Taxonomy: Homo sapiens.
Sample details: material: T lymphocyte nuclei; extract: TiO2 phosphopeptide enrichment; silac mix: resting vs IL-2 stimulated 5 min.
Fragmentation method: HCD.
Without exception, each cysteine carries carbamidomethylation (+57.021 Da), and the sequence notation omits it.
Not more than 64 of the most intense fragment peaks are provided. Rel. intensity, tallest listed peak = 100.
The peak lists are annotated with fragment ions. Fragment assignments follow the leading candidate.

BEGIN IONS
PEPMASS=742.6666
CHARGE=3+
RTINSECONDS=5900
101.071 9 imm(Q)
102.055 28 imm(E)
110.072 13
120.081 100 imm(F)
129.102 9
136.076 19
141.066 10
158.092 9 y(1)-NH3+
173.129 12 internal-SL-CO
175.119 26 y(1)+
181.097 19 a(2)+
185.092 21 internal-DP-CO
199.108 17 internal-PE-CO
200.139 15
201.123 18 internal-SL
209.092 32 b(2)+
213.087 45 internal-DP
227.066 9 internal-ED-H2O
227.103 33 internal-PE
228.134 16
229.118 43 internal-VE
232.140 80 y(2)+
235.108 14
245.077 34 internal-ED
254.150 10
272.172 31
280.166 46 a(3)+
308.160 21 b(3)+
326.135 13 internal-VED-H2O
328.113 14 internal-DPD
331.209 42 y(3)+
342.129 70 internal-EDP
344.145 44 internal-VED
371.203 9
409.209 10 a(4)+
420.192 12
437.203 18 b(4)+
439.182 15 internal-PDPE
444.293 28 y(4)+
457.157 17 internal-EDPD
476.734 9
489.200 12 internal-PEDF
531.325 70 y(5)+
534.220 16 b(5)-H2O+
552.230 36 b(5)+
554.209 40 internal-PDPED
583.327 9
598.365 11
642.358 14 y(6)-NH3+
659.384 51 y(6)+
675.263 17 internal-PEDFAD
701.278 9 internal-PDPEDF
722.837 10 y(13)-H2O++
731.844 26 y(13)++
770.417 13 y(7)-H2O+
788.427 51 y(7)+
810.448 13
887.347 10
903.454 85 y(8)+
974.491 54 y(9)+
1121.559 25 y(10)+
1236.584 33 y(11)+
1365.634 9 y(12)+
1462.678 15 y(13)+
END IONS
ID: (pyro)-QPVEDPDPEDFADEQSLVGR (high)
Elemental formula: C95H140N24O38 | Theoretical neutral mass: 2224.9760 Da | Mass error: +0.9 ppm | Intensity explained: 87% | Cleavages seen: 17 of 19 | Taxon: Homo sapiens | Order taken from the database: Q1-P2, P6-D7